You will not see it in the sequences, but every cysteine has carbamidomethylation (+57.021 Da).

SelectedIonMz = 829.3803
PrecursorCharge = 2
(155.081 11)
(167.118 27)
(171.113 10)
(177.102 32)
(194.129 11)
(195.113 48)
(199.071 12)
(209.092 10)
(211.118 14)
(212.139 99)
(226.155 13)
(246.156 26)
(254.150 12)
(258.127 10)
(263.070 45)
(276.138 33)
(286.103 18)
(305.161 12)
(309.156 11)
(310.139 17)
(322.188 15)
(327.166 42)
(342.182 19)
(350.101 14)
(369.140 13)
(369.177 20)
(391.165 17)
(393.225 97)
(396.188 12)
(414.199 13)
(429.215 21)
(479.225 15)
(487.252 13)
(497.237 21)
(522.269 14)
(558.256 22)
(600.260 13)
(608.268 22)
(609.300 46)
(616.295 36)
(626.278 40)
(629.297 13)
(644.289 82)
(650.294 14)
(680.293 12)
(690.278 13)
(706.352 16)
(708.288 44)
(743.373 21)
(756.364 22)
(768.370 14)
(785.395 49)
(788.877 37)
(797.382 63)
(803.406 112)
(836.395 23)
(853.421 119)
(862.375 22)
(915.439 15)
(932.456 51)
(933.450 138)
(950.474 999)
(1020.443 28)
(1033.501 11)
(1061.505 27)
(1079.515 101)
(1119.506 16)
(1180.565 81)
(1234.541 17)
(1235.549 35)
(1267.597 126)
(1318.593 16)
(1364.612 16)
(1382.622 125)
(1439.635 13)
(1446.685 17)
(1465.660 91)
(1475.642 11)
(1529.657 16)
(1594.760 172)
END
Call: KM[Oxidation]DSTEPPFSEARF
How sure: 0.99
Modified residues: oxidation on M2
Formula: C72H108N18O25S
Mass error: +0.4 ppm
Explained intensity: 73%
Bonds covered: 12 of 13
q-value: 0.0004
Protein: Elongation factor 1-alpha (eef-1A.1, P53013)
Taxon: Caenorhabditis elegans
Neutral mass: 1656.746 Da
Annotation: internal PP-CO at 167.118, internal PP at 195.113, b2-CH4SO at 212.139, b2-H2O at 258.127, internal M[Oxidation]D at 263.070, b2 at 276.138, y2-NH3 at 305.161, y2 at 322.188, b3-CH4SO at 327.166, internal PPF at 342.182, internal M[Oxidation]DS at 350.101, b3 at 391.165, y3 at 393.225, b4-CH4SO at 414.199, internal PPFS at 429.215, y4 at 522.269, internal PPFSE at 558.256, y5 at 609.300, internal PPFSEA at 629.297, b6-CH4SO at 644.289, a6 at 680.293, b6-H2O at 690.278, b6 at 708.288, y6 at 756.364, precursor-CH4SO++ at 797.382, y7-NH3 at 836.395, y7 at 853.421, y8-H2O at 932.456, y8-NH3 at 933.450, y8 at 950.474, y9-H2O at 1061.505, y9 at 1079.515, y10 at 1180.565, y11 at 1267.597, y12-H2O at 1364.612, y12 at 1382.622, y13-CH4SO at 1465.660, b13-NH3 at 1475.642, y13 at 1529.657

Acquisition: Sampled organism(s): Caenorhabditis elegans. Protease used: chymotrypsin.